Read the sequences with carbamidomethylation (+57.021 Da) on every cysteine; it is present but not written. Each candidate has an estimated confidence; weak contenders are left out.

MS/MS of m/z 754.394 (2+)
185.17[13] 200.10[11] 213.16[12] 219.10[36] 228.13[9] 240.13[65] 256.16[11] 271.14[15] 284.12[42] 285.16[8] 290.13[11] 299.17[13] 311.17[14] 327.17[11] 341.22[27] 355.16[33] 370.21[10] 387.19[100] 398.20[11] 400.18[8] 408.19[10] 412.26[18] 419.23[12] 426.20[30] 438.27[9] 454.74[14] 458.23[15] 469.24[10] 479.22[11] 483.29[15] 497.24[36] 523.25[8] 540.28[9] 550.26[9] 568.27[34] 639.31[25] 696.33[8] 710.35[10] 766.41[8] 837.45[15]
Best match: IVQAAPADAAAAAPAAE
Reliability: firm, 99%
Elemental formula: C65H106N18O23 | Bond coverage: 10 of 16 | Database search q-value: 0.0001 | From protein: 40S ribosomal protein S25 (LMXM_33_0440, E9B4L2) | Position in protein: 104-120 | Measured neutral mass: 1506.773 Da | Residues whose order the peaks leave open: I1-V2, P6-D8, A16-E17
Interpreted peaks: 185.17 [a2] | 213.16 [b2] | 219.10 [y2] | 240.13 [int AAP] | 271.14 [int QAA] | 284.12 [int PAD] | 285.16 [int AAAA] | 290.13 [y3] | 299.17 [int VQA] | 311.17 [int AAPA] | 341.22 [b3] | 355.16 [int APAD] | 370.21 [int VQAA] | 387.19 [y4] | 412.26 [b4] | 426.20 [int PADAA] | 458.23 [y5] | 483.29 [b5] | 497.24 [int PADAAA] | 766.41 [b8] | 837.45 [b9]

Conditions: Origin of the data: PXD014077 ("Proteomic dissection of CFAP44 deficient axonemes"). Sample origin: Leishmania mexicana MHOM/GT/2001/U1103. Conditions of this sample: strain: MHOM/GT/2001/U1103 Cas9 T7; material: flagellar skeletons (axonemes) of promastigotes; genotype: parental (Cas9 T7); extract: detergent- and salt-insoluble flagellar skeleton fraction. The digest was prepared with trypsin. The mass spectrometer used was Q Exactive, with HCD as the fragmentation method.